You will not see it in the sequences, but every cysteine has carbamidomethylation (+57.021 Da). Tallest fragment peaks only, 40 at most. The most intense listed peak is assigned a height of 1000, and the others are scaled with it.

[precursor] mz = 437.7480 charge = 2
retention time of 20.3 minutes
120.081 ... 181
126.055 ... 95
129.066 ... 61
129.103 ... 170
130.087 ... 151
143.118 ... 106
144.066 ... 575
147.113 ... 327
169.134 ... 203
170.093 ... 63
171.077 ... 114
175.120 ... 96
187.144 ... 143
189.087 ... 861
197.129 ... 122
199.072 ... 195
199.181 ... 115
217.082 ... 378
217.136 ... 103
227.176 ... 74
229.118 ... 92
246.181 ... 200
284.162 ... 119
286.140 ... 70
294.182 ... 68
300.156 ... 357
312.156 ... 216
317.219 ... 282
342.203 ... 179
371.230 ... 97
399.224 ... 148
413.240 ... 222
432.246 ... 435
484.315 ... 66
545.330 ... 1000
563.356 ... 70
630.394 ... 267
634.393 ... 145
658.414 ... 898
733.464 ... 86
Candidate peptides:
  DTLLDAVK - 0.99
Chemical formula: C38H67N9O14 | Theoretical neutral mass: 873.4807 Da | Precursor error: +0.8 ppm | Taxon: Vibrio cholerae | Neutral mass: 873.481 Da
Ions assigned: y_1-H2O at 129.103, y_1-NH3 at 130.087, y_1 at 147.113, a_2 at 189.087, b_2-H2O at 199.072, LL-CO internal at 199.181, b_2 at 217.082, LL internal at 227.176, LD internal at 229.118, y_2 at 246.181, DAV internal at 286.140, LDA internal at 300.156, b_3-H2O at 312.156, y_3 at 317.219, LLD internal at 342.203, y_7-H2O^2+ at 371.230, LDAV internal at 399.224, LLDA internal at 413.240, y_4 at 432.246, y_5 at 545.330, y_6 at 658.414

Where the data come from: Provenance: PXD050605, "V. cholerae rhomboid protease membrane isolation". Sample species: Vibrio cholerae O1 biovar El Tor str. N16961. Sample details: strain: N16961; material: membrane fraction; fraction: gel band 10. The protease here was trypsin. Spectra from Orbitrap Fusion Lumos.